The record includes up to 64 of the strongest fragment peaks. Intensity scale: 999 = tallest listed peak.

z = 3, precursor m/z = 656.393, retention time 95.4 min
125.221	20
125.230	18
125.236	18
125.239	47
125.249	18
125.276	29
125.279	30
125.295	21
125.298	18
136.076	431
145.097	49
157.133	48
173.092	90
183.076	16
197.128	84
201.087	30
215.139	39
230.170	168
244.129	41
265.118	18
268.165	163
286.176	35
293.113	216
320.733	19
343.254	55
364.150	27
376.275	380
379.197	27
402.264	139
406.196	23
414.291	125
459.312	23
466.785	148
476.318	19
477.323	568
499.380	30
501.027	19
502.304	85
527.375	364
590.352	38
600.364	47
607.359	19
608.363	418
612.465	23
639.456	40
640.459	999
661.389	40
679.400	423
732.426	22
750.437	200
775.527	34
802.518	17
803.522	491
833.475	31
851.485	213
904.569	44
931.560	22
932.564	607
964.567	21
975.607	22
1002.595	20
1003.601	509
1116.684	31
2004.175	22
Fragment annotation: {"y1": 376.275, "y2": 477.323, "y3": 608.363, "y4": 679.400, "y5": 750.437, "y6": 851.485, "y7": 964.567, "b1": 343.254, "b2": 414.291, "b3": 527.375, "b4": 640.459, "b5": 803.522, "b6": 932.564, "b7": 1003.601, "b8": 1116.684, "y2-H2O": 459.312, "y3-H2O": 590.352, "y4-H2O": 661.389, "y5-H2O": 732.426, "y6-H2O": 833.475, "a3": 499.380, "a4": 612.465, "a5": 775.527, "a6": 904.569, "a7": 975.607, "int(TA-CO)": 145.097, "int(TA)": 173.092, "int(EA-H2O)": 183.076, "int(IT-H2O)": 197.128, "int(EA)": 201.087, "int(IT)": 215.139, "int(TAA)": 244.129, "int(YE-CO)": 265.118, "int(AIT-H2O)": 268.165, "int(AIT)": 286.176, "int(YE)": 293.113, "int(YEA)": 364.150, "int(LYE)": 406.196, "immonium Y": 136.076, "cleaved tag": 230.170}
What it could be:
  [+229.1629]-LALLYEAITAAMTK[+229.1629] | 99%
Modified residues: a TMT 6/10/11-plex tag on the N-terminus and a TMT 6/10/11-plex tag on K14
Chemical formula: C85[13C]8H157N17[15N]2O24S
Monoisotopic mass: 1966.1579 Da
Matched intensity: 89%
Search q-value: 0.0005
Protein: Apolipoprotein A-I (A0A8C4Z1V4)

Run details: This sample is of Gadus morhua origin. Sample conditions: material: liver. Protease for the digest: trypsin. Data were collected with HCD fragmentation on Q Exactive.